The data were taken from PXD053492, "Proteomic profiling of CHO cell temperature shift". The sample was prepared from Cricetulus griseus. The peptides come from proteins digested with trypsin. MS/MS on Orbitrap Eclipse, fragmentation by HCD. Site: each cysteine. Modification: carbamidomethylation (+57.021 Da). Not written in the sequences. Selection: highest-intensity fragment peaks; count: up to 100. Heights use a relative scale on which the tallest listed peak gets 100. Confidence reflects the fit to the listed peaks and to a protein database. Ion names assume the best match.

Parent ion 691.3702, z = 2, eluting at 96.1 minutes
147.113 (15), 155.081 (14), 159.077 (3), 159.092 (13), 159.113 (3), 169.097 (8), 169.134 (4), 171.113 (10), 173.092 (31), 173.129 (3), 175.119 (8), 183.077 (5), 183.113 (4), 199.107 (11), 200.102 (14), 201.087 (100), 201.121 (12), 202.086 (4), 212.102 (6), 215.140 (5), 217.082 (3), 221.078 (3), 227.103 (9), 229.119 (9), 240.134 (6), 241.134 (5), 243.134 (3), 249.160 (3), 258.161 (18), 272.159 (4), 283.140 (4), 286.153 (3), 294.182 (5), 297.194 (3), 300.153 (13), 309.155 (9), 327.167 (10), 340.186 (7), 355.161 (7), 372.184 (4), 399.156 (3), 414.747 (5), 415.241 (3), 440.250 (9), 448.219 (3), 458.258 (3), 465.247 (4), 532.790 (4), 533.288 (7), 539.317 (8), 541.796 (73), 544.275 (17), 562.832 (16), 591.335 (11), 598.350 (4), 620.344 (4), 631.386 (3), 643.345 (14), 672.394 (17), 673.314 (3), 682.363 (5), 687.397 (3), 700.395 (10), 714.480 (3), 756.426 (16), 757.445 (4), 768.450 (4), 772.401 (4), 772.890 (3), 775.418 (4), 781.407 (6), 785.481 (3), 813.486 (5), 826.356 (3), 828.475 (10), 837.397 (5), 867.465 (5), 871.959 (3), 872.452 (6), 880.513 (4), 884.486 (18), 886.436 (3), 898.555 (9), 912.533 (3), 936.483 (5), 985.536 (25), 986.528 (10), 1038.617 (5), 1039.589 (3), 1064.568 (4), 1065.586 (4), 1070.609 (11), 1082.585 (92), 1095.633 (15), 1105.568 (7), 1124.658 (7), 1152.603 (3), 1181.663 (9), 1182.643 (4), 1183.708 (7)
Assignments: y1 = 147.113; int PT-CO = 171.113; a2 = 173.092; b2-H2O = 183.077; int PT = 199.107; b2 = 201.087; int EV-CO = 201.121; int EV = 229.119; a3 = 272.159; y2 = 294.182; b3 = 300.153; int PTQ-H2O = 309.155; int PTQ = 327.167; int PTQL = 440.250; y9-H2O++ = 532.790; y9-NH3++ = 533.288; int PTQLV = 539.317; y9++ = 541.796; y4 = 544.275; y10++ = 591.335; y5 = 643.345; precursor-H2O++ = 682.363; y6 = 756.426; y7-NH3 = 867.465; y7 = 884.486; y8 = 985.536; y9-H2O = 1064.568; y9 = 1082.585; y10 = 1181.663
Match: AEVPTQLVSYFK - near certain
Bond coverage: 9 of 11
Protein's organism: Cricetulus griseus
Specificity: one end was not made by the enzyme
Stretches of unproven order: A1-E2, S9-Y10